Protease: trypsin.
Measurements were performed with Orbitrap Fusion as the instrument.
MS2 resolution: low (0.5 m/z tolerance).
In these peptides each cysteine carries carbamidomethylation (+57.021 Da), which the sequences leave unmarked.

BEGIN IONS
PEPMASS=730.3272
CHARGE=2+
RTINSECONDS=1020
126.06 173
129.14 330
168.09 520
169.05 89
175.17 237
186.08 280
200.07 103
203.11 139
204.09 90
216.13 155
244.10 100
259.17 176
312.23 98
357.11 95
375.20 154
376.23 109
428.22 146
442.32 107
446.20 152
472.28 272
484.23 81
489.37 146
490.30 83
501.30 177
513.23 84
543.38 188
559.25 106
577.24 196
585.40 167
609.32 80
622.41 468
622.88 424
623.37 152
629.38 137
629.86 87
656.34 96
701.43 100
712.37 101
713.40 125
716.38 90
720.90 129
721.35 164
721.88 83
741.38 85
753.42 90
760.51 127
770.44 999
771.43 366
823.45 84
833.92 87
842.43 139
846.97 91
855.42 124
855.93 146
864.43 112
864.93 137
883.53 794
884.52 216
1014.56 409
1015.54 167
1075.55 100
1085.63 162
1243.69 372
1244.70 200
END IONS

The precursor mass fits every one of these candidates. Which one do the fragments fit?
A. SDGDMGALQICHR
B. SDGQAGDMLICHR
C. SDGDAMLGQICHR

The answer is C. b and y ions matched to peaks: 10 for A, 7 for B and 16 for C.

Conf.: 99%
Explained peaks:
  770.44 y6
  883.53 y7
  1014.56 y8
  771.43 y6 isotope
  472.28 y3
  175.17 y1 or a2
  884.52 y7 isotope
  577.24 b6
  543.38 y9 2+
  1015.54 y8 isotope
  585.40 y4
  721.35 parent-H2O 2+
  1085.63 y9
  375.20 b4
  446.20 b5
  428.22 b5-H2O
  203.11 b2
  629.38 y11 2+
  713.40 y5
  442.32 y7 2+
  559.25 b6-H2O
  312.23 y2
  357.11 b4-H2O
  753.42 y6-NH3